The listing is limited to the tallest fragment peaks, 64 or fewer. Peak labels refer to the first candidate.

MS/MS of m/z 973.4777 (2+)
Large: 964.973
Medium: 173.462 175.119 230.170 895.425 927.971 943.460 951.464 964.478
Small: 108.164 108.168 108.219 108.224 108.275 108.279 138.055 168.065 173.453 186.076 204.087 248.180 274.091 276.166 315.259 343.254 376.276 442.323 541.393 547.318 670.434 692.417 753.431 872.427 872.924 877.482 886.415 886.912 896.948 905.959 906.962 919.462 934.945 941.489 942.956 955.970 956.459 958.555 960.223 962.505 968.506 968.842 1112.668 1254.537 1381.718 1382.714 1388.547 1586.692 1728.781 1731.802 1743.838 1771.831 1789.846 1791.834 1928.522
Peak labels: 175.119 is y1, 276.166 is y2, 1254.537 is y10, 343.254 is b1, 442.323 is b2, 541.393 is b3, 692.417 is b4, 1771.831 is b13, 1388.547 is y11-NH3, 315.259 is a1, 1743.838 is a13, 964.478 is prec-H2O++, 964.973 is prec-NH3++, 230.170 is whole tag
Suggested sequence: [TMT6plex]-LVVEC[Carbamidomethyl]VMNNVTC[Carbamidomethyl]TR plus a sodium ion in place of a proton (+21.982 Da), site not determined - 40%
Neutral mass: 1944.941 Da

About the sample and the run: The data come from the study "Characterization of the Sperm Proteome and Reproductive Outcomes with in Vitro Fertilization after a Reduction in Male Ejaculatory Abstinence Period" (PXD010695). In terms of species, the sample is from Homo sapiens. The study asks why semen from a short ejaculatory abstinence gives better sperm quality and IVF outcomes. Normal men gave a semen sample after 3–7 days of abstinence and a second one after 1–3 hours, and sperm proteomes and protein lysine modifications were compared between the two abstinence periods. Experimental condition: material: sperm from semen; clinical group: normal. The digestion used trypsin. Acquired on Orbitrap Fusion with HCD.